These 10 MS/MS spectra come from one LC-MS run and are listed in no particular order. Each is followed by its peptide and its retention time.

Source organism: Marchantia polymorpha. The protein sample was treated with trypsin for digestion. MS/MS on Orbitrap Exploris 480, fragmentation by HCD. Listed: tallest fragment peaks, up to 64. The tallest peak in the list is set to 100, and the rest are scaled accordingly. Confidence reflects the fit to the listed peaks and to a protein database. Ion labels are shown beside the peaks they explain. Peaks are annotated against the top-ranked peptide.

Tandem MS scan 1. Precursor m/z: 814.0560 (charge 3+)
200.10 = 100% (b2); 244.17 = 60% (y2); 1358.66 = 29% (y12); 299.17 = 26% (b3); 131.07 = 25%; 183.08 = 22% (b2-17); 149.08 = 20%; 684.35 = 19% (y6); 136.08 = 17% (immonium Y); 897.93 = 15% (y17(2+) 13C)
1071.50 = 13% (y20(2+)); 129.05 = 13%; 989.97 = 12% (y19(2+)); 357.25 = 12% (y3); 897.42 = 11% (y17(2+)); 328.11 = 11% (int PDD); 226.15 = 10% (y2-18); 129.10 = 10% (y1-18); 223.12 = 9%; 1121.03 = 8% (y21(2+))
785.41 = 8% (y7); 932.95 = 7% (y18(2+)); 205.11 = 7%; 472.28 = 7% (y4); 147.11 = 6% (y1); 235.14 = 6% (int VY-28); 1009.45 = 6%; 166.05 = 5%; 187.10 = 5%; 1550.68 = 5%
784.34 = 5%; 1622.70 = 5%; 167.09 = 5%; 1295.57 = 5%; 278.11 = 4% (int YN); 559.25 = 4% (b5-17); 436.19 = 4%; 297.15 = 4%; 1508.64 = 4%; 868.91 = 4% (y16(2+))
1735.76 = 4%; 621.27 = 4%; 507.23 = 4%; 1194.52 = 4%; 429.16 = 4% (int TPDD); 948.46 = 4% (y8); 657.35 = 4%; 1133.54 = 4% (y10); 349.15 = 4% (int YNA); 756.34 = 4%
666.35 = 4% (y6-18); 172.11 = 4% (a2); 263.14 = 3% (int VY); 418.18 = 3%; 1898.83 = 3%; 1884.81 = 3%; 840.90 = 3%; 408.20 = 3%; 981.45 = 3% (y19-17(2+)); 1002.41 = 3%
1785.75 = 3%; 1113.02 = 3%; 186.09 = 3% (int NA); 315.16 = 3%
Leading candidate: AQVYNAGGPSHPQNAYTPDDLPK [99%]
Elution time: 59.1 minutes

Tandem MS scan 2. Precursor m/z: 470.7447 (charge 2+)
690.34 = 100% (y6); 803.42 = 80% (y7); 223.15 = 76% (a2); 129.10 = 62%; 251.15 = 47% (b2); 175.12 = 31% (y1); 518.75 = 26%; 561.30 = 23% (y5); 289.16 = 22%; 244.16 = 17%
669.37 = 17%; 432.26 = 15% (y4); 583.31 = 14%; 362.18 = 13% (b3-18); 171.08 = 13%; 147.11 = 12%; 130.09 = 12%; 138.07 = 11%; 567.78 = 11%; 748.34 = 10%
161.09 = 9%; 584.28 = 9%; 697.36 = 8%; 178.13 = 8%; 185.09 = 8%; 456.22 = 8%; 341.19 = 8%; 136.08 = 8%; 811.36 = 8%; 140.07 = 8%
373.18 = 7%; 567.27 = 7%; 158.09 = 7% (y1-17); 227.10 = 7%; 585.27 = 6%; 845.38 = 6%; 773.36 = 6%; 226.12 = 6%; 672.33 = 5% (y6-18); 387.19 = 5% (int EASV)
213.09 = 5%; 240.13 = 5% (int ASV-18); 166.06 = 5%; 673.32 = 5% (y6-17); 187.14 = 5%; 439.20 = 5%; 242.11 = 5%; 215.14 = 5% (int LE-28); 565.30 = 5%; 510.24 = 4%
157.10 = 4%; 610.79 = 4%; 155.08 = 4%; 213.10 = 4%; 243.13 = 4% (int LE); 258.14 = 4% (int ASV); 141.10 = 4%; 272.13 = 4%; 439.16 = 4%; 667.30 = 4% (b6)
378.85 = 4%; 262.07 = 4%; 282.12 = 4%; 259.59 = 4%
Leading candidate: HLEEASVR [99%]
Elution time: 19.5 minutes

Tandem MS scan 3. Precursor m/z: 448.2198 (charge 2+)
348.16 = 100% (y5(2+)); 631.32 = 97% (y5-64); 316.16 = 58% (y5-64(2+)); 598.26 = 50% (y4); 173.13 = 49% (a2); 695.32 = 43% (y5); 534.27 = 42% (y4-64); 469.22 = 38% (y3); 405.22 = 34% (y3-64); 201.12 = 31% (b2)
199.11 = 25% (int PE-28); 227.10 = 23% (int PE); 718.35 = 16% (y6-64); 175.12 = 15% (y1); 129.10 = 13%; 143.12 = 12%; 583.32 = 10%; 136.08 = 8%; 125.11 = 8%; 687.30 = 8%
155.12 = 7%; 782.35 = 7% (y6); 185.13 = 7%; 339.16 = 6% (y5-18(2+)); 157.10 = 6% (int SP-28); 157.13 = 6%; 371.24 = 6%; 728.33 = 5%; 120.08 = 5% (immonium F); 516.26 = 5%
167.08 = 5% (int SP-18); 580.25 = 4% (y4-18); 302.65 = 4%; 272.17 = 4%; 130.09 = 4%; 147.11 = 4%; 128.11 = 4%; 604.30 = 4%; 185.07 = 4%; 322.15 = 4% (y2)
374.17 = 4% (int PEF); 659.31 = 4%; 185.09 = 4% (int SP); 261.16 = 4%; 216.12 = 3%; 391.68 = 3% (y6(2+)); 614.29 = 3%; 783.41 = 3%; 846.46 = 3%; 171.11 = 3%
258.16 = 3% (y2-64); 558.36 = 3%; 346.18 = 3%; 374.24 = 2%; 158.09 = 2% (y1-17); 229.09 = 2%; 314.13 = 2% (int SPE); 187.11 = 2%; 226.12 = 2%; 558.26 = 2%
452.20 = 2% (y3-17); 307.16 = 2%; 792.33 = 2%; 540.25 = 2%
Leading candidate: LSPEFM[Oxidation]R [99%]
Elution time: 44.2 minutes

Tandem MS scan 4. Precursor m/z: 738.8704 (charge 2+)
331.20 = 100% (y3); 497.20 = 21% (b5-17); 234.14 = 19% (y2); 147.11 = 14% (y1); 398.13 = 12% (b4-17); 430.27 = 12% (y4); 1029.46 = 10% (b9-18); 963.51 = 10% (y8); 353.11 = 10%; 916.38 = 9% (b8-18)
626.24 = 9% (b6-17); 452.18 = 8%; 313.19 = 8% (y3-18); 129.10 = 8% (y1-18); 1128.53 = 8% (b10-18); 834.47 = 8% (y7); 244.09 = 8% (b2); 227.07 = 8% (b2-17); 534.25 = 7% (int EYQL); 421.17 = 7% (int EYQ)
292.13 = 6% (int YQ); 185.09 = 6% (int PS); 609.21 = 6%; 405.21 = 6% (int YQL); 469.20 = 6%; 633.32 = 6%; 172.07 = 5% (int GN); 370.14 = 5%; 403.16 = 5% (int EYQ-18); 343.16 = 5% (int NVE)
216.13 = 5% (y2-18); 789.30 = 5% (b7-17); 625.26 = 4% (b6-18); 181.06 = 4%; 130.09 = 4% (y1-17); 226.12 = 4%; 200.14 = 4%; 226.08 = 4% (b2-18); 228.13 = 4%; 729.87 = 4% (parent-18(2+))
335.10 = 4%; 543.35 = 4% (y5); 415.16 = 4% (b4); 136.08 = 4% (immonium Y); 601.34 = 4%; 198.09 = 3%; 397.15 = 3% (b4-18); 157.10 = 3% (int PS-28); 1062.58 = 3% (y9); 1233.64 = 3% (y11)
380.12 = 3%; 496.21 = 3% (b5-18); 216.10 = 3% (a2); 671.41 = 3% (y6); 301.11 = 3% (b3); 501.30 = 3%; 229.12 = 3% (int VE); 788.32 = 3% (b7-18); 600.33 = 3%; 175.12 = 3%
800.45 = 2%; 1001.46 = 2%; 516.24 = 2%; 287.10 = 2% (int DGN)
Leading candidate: QDGNVEYQLVPSK [99%]
Elution time: 63.7 minutes

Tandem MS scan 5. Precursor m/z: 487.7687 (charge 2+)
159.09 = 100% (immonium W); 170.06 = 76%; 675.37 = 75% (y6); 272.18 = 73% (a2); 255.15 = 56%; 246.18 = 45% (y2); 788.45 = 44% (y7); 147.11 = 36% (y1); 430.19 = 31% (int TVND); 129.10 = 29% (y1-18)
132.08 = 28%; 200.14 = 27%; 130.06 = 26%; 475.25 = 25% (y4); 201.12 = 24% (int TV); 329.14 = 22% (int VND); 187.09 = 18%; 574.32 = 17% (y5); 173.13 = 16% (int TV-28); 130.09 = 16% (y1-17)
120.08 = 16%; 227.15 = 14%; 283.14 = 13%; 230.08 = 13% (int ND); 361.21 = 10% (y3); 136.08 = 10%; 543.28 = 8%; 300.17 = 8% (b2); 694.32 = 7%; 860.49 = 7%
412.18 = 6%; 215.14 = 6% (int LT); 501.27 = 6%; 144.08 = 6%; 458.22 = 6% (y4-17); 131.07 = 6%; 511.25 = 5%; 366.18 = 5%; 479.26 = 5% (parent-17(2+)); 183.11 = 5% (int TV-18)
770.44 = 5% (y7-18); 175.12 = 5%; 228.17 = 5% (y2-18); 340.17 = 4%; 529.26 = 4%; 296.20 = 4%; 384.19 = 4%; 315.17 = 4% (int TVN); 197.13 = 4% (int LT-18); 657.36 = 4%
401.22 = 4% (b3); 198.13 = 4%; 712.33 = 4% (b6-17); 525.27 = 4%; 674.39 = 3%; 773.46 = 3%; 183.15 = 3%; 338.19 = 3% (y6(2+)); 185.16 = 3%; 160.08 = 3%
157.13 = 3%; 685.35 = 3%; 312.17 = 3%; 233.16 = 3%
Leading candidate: WLTVNDVK [99%]
Elution time: 68.6 minutes

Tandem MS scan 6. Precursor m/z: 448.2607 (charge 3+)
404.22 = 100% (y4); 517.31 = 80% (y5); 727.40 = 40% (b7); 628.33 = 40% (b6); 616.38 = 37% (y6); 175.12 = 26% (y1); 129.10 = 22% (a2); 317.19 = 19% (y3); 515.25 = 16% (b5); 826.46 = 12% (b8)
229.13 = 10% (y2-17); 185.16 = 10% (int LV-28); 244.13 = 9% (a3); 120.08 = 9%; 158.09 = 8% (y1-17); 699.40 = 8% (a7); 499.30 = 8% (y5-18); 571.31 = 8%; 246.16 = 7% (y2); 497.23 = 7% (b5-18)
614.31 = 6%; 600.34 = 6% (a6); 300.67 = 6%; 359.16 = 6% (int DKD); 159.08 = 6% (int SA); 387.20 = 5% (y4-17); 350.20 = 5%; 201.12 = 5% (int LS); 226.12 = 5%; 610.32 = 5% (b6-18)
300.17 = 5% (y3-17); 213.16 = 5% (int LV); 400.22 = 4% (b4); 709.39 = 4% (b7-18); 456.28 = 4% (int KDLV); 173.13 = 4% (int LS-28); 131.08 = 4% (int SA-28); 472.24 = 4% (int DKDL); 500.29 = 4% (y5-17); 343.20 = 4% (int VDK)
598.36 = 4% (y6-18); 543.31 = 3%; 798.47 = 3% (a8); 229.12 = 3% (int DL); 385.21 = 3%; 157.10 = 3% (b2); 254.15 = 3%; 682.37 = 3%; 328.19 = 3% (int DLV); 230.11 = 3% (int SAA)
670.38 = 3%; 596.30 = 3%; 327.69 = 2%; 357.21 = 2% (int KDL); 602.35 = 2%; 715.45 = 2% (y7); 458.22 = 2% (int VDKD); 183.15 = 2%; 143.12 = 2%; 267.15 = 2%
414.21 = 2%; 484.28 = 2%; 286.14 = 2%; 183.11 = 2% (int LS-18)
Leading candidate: GVDKDLVVLSAAR [99%]
Elution time: 65.6 minutes

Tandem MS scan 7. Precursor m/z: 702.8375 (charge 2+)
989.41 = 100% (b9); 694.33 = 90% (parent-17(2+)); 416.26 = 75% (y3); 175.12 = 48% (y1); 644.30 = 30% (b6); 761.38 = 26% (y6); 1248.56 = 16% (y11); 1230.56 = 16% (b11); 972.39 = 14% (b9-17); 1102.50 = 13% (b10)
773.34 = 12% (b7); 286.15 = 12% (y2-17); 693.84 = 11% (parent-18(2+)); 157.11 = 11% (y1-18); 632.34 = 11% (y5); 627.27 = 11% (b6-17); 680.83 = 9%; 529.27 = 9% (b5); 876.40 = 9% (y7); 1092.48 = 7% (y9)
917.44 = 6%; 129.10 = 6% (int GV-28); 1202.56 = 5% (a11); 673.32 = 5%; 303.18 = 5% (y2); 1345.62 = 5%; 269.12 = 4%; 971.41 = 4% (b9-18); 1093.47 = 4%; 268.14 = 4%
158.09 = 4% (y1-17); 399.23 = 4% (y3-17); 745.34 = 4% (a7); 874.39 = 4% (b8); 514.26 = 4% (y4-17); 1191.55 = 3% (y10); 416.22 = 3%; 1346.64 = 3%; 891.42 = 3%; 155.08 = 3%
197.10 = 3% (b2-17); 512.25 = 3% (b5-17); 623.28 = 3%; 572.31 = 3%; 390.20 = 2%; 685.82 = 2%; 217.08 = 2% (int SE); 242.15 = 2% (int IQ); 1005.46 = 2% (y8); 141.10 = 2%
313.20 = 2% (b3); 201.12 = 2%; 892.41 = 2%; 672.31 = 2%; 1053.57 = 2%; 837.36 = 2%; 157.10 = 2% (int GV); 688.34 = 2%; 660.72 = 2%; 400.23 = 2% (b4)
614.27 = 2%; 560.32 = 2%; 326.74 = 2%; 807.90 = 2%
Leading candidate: RGVSEDETDIQR [99%]
Elution time: 30.0 minutes

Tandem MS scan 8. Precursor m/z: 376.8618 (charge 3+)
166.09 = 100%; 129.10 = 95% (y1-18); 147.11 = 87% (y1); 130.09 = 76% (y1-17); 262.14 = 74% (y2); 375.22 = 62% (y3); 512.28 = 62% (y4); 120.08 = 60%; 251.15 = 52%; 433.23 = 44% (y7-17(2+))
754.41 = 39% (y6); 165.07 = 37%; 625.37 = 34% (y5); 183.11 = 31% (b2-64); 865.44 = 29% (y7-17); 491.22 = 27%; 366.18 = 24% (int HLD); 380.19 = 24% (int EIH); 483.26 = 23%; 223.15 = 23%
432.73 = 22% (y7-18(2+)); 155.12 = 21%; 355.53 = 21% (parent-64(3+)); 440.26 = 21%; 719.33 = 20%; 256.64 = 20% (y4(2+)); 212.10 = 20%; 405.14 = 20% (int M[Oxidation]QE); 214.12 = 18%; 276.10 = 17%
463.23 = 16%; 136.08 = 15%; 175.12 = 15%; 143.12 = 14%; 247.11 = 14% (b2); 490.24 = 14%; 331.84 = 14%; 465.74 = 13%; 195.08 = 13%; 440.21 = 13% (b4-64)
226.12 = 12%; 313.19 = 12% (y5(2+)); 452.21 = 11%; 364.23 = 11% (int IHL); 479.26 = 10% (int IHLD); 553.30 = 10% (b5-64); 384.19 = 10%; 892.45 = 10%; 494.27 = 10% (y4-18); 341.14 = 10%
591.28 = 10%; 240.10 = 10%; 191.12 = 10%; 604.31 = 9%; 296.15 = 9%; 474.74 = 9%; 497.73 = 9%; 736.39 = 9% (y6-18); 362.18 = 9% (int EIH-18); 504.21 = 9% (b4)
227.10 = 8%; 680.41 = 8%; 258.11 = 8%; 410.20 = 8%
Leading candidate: VM[Oxidation]QEIHLDK [99%]
Elution time: 33.0 minutes

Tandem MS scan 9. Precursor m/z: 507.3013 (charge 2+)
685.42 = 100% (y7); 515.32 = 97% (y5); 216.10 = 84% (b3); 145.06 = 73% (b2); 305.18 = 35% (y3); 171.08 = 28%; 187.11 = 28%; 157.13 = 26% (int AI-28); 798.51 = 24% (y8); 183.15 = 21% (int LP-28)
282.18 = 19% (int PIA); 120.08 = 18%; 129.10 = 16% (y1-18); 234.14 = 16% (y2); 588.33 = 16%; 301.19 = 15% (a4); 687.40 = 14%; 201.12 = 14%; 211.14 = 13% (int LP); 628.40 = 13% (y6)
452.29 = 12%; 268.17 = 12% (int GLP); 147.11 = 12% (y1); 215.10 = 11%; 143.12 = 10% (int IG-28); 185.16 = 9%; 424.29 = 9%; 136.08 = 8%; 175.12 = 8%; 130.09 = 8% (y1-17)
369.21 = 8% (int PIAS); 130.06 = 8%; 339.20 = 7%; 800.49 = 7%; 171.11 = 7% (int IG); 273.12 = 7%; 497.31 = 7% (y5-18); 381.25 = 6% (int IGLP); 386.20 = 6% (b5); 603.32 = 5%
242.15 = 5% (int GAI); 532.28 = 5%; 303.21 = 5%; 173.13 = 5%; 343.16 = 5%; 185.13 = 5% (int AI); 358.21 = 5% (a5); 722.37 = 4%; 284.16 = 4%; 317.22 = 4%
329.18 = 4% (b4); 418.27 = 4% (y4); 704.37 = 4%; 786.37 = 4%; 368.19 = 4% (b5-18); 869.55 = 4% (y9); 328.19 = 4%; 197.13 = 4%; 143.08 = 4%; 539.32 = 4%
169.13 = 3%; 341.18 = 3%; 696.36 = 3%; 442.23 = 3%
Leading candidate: SGAIGLPIASK [99%]
Elution time: 63.4 minutes

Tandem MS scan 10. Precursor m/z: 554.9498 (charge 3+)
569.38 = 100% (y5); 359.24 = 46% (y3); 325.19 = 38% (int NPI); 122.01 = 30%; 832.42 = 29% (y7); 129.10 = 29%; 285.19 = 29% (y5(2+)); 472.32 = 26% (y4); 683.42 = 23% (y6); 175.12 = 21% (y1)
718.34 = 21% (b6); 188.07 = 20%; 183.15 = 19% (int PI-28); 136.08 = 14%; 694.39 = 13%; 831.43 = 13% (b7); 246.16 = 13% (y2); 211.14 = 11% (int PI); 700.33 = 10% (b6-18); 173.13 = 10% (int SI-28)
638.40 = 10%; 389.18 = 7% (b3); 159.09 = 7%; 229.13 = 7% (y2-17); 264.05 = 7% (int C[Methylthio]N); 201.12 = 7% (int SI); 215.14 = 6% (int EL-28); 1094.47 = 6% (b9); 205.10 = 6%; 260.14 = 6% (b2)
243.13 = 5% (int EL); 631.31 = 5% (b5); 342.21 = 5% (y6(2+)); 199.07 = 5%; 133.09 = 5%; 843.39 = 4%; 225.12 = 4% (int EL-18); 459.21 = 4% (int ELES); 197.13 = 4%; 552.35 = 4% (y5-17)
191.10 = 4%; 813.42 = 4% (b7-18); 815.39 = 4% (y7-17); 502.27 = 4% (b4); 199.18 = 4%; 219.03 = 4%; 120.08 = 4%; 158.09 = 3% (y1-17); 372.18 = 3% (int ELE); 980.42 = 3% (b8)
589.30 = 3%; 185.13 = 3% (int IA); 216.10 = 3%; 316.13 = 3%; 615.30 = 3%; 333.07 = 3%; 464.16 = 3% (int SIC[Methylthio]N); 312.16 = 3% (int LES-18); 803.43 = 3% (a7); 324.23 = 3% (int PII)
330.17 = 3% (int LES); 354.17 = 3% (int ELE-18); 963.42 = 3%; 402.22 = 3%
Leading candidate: MKELESIC[Methylthio]NPIIAR [98%]
Elution time: 101.6 minutes